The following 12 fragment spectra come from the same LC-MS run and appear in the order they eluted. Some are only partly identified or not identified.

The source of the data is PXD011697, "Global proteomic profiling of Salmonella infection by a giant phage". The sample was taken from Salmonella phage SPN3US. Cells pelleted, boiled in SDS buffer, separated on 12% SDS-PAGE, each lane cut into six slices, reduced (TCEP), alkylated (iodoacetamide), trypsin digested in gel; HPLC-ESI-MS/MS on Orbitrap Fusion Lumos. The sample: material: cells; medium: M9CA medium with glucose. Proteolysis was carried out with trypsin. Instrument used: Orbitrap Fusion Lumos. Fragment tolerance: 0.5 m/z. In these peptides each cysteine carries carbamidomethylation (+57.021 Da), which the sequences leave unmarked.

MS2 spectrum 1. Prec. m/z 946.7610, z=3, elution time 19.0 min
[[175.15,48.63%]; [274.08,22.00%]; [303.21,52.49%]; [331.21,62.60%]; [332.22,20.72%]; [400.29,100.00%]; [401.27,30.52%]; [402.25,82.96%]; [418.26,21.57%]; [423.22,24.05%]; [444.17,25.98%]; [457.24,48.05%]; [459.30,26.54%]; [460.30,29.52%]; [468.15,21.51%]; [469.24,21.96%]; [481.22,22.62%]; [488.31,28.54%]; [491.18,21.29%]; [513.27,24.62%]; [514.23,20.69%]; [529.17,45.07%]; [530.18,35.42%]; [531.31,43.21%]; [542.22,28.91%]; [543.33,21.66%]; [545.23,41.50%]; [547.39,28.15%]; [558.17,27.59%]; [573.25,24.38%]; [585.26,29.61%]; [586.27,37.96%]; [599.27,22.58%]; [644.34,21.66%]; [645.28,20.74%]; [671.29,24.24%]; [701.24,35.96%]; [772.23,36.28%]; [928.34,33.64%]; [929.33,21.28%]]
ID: SFRSYVFPCDGCIITDEEMAERR
Chance of being right: 90%
Alternative assignments: none in contention
Monoisotopic mass: 2837.2571 Da; Bonds covered: 7 of 22; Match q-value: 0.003; Precursor neutral mass: 2837.261 Da
Fragment annotation: 175.15 = y1; 331.21 = y2; 444.17 = b7^2; 460.30 = y3; 513.27 = y4-H2O; 531.31 = y4; 573.25 = b9^2; 644.34 = y5-H2O; 928.34 = y15^2

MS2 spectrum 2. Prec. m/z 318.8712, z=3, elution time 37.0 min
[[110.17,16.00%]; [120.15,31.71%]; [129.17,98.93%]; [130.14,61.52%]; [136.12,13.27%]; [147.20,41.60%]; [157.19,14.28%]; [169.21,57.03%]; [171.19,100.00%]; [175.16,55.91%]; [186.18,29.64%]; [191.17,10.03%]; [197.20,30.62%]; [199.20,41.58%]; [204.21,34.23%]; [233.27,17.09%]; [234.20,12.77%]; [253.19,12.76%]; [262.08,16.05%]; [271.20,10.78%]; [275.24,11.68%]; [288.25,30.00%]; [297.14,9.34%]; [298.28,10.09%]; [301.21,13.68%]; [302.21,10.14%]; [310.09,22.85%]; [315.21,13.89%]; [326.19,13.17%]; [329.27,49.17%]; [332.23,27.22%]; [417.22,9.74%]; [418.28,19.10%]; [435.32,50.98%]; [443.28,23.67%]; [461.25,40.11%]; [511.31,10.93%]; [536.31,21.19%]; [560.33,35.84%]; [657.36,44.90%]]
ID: VVVPVEGKK
Chance of being right: 99%
Alternative assignments: none in contention
Monoisotopic mass: 953.5910 Da; Bonds covered: 7 of 8; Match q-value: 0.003; Precursor neutral mass: 953.592 Da
Fragment annotation: 147.20 = y1; 171.19 = a2; 199.20 = b2; 275.24 = y2; 298.28 = b3; 315.21 = y3-NH3; 329.27 = y6^2; 332.23 = y3; 443.28 = y4-H2O; 461.25 = y4; 560.33 = y5; 657.36 = y6

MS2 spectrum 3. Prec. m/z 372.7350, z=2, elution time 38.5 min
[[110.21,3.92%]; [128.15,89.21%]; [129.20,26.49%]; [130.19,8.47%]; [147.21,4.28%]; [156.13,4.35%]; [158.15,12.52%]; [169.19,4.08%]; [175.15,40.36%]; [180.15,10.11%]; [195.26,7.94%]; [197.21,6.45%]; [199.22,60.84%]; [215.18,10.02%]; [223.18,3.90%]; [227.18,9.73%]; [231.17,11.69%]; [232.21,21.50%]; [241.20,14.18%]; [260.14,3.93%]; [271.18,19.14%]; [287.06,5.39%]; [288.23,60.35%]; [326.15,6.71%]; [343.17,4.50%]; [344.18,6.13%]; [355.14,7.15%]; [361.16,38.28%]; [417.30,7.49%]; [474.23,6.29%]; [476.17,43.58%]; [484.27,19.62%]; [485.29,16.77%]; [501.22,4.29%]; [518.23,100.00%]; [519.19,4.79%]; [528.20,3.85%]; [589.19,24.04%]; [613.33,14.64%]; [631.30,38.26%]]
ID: unidentified
Precursor neutral mass: 743.455 Da

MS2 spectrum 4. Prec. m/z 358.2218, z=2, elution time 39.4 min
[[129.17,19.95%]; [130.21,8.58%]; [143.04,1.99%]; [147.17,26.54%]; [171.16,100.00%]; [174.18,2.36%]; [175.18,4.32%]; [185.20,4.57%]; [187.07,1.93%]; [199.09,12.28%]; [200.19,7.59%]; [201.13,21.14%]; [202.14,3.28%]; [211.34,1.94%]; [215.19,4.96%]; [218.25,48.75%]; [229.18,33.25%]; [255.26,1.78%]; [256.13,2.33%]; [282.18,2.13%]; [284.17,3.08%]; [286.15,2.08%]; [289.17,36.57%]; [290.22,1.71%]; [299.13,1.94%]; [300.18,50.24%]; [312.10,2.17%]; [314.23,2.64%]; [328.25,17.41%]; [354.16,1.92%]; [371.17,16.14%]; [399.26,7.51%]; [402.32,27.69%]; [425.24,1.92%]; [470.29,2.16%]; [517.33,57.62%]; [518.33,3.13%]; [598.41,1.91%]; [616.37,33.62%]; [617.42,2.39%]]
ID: VVDLAAK
Chance of being right: 98%
Alternative assignments: none in contention
Monoisotopic mass: 714.4276 Da; Bonds covered: 6 of 6; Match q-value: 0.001; Precursor neutral mass: 714.429 Da
Fragment annotation: 129.17 = y1-H2O; 147.17 = y1; 171.16 = a2; 199.09 = b2; 201.13 = y2-NH3; 218.25 = y2; 286.15 = a3; 289.17 = y3; 314.23 = b3; 399.26 = a4; 402.32 = y4; 470.29 = a5; 517.33 = y5; 518.33 = y5 M+1; 598.41 = y6-H2O; 616.37 = y6; 617.42 = y6 M+1

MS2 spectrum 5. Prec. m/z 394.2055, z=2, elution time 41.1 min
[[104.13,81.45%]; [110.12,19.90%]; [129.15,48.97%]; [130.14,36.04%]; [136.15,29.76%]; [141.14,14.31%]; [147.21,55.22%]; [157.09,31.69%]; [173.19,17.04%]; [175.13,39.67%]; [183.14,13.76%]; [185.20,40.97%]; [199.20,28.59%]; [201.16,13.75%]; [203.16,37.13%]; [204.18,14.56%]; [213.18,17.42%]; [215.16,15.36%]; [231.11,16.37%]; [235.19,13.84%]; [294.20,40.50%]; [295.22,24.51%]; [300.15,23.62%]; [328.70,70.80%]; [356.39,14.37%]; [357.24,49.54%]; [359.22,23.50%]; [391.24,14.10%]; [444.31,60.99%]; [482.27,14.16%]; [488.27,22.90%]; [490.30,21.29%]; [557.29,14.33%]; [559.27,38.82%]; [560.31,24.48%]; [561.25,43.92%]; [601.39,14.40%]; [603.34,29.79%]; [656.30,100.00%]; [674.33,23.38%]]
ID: MPDSPLK
Chance of being right: 90%
Alternative assignments: none in contention
Monoisotopic mass: 786.3946 Da; Bonds covered: 5 of 6; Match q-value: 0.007; Precursor neutral mass: 786.396 Da
Fragment annotation: 129.15 = y1-H2O; 147.21 = y1; 201.16 = a2; 328.70 = y6^2; 357.24 = y3; 444.31 = y4; 559.27 = y5; 656.30 = y6

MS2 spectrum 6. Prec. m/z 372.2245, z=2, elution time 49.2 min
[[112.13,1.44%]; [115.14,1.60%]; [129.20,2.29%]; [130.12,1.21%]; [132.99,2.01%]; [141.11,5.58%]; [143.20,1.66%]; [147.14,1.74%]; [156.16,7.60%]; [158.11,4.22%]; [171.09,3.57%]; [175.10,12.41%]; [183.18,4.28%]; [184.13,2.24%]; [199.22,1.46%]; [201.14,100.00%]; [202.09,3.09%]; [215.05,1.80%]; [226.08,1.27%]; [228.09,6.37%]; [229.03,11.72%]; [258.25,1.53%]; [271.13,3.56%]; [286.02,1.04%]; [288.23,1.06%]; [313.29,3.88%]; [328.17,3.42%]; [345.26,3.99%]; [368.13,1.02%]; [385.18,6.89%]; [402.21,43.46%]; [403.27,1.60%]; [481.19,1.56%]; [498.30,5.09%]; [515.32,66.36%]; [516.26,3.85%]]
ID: DILGGLR
Chance of being right: 85%
Alternative assignments: none in contention
Monoisotopic mass: 742.4337 Da; Bonds covered: 4 of 6; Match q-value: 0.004; Precursor neutral mass: 742.434 Da
Fragment annotation: 158.11 = y1-NH3; 175.10 = y1; 201.14 = a2; 229.03 = b2; 271.13 = y2-NH3; 328.17 = y3-NH3; 345.26 = y3; 385.18 = y4-NH3; 402.21 = y4; 403.27 = y4 M+1; 498.30 = y5-NH3; 515.32 = y5; 516.26 = y5 M+1

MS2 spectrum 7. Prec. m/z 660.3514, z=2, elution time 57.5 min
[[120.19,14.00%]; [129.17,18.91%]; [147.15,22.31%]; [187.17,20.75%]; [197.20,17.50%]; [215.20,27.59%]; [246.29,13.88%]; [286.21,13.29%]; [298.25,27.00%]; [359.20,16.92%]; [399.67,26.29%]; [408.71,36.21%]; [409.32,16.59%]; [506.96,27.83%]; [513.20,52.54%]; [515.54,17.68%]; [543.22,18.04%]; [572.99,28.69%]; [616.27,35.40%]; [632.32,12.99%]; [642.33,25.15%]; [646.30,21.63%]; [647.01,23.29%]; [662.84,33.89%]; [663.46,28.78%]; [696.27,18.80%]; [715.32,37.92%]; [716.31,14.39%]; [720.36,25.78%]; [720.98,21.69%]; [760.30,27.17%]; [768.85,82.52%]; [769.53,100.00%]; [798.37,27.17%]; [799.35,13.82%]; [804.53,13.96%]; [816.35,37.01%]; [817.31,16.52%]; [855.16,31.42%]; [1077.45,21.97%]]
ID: unassigned
Precursor neutral mass: 1318.688 Da

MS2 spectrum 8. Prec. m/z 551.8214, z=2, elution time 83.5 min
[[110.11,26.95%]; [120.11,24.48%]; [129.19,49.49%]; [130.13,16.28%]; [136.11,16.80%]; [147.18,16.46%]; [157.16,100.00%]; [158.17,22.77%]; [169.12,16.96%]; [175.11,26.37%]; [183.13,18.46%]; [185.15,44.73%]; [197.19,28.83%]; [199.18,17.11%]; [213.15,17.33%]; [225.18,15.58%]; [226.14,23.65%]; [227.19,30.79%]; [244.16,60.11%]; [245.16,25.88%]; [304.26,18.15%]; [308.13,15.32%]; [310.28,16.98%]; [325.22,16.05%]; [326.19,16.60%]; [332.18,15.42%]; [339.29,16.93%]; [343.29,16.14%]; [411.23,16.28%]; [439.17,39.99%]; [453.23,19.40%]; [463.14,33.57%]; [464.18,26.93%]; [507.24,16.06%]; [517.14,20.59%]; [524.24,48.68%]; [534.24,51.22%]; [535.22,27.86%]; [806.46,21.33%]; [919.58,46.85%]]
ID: no peptide assigned
Precursor neutral mass: 1101.628 Da

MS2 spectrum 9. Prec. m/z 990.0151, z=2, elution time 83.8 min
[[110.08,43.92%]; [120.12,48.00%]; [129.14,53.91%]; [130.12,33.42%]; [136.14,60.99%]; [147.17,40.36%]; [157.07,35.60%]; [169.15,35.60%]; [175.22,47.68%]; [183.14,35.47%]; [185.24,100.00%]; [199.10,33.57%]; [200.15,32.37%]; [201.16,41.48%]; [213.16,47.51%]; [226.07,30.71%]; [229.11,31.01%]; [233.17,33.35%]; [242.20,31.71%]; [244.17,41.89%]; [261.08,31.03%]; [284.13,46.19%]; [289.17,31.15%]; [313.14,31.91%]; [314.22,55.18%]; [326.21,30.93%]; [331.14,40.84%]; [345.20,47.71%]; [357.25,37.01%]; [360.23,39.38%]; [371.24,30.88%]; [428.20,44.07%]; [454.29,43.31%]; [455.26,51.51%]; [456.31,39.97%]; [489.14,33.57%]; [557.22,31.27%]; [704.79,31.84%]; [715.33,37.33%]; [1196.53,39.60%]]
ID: unidentified
Precursor neutral mass: 1978.016 Da

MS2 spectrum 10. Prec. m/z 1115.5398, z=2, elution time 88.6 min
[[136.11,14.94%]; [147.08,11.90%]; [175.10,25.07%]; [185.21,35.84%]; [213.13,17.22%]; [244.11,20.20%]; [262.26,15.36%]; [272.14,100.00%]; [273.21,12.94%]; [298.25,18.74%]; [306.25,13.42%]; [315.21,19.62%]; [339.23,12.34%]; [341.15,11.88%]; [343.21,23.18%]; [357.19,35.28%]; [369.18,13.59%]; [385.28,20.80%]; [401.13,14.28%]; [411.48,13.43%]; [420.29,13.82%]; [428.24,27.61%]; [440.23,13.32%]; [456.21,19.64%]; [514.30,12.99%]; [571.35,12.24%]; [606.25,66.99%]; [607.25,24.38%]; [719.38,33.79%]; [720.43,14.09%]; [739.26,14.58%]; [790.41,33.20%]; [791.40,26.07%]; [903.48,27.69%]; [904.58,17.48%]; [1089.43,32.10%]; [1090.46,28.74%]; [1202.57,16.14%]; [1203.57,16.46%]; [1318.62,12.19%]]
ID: not identified
Precursor neutral mass: 2229.065 Da

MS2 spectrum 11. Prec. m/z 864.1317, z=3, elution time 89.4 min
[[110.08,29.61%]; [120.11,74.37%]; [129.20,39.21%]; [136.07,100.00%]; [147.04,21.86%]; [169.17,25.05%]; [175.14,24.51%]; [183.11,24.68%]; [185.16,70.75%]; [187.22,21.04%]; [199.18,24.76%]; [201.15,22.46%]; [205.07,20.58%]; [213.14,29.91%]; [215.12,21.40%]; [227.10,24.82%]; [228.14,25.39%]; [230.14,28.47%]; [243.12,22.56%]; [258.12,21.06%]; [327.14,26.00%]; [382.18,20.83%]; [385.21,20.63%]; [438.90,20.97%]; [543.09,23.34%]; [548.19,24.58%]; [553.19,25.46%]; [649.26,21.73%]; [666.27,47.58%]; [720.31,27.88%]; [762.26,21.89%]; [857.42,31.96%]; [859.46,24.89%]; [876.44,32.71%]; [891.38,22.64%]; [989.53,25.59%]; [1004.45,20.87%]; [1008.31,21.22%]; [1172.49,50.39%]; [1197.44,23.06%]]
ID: AHSEQIPIILGSATPALETLCNVR
Chance of being right: 99%
Alternative assignments: none in contention
Monoisotopic mass: 2589.3585 Da; Bonds covered: 11 of 23; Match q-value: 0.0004; Precursor neutral mass: 2589.373 Da
Fragment annotation: 110.08 = Imm-H; 175.14 = y1; 213.14 = b4^2; 382.18 = b7^2 or y6^2; 438.90 = b8^2; 548.19 = y4; 553.19 = b5; 649.26 = b6-NH3; 666.27 = b6; 762.26 = y6; 859.46 = b8-NH3; 876.44 = b8; 891.38 = y7; 989.53 = b9; 1004.45 = y8; 1172.49 = y10

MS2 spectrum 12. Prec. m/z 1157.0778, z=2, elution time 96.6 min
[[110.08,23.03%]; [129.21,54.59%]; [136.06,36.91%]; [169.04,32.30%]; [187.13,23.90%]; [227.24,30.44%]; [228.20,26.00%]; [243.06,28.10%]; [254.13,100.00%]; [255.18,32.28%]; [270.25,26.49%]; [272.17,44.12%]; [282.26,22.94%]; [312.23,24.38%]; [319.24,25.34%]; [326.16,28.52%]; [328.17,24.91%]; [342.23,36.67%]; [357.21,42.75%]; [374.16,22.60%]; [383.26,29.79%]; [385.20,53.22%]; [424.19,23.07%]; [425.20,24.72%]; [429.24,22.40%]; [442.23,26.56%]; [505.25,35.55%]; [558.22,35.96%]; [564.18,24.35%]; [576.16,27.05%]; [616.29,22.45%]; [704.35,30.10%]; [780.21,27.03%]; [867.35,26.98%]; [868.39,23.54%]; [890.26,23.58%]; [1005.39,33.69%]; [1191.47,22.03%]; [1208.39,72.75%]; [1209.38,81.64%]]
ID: none found
Precursor neutral mass: 2312.141 Da